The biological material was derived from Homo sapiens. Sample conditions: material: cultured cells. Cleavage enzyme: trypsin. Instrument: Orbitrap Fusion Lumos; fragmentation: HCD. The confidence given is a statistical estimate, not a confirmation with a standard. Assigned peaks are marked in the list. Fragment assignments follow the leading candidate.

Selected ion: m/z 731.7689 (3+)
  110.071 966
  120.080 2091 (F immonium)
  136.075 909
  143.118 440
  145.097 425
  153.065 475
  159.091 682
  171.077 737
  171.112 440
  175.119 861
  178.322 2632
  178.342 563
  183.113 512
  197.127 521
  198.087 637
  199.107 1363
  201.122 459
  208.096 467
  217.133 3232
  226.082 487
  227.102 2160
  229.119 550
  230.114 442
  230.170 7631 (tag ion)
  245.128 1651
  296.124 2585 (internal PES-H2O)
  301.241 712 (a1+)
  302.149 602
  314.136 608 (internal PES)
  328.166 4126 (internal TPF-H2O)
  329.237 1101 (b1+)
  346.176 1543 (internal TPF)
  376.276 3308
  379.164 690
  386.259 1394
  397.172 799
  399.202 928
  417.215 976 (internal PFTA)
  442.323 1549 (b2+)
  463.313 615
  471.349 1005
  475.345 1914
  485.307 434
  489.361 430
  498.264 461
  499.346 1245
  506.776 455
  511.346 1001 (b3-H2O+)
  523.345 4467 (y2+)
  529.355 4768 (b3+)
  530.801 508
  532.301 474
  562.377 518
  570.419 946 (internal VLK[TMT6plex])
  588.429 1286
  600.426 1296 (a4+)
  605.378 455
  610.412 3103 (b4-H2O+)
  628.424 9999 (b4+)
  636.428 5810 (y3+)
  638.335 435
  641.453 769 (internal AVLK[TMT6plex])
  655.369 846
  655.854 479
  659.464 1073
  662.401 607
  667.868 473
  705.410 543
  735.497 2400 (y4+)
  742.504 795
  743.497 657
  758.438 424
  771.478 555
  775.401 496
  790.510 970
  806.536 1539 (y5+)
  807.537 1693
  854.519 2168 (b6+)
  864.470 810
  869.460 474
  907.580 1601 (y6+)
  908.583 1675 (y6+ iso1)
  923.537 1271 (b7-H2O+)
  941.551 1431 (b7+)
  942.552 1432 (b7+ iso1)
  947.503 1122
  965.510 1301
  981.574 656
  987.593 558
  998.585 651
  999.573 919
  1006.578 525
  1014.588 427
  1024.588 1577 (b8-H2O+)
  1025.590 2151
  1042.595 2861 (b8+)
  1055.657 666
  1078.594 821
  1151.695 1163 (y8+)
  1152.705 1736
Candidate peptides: {"[TMT6plex]-VLSVPESTPFTAVLK[TMT6plex]F": 0.99}
PTMs: a TMT 6/10/11-plex tag on the N-terminus and a TMT 6/10/11-plex tag on K15 | Formula: C99[13C]8H171N19[15N]2O27 | Calculated mass: 2192.2862 Da | Precursor mass error: -0.6 ppm | Backbone bonds with an ion: 12 of 15 | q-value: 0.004 | From protein: Ubiquitin-fold modifier 1 (UFM1, P61960) | Organism: Homo sapiens | Observed mass: 2192.285 Da | Order not shown by the fragments: P5-E6, P9-F10, K15-F16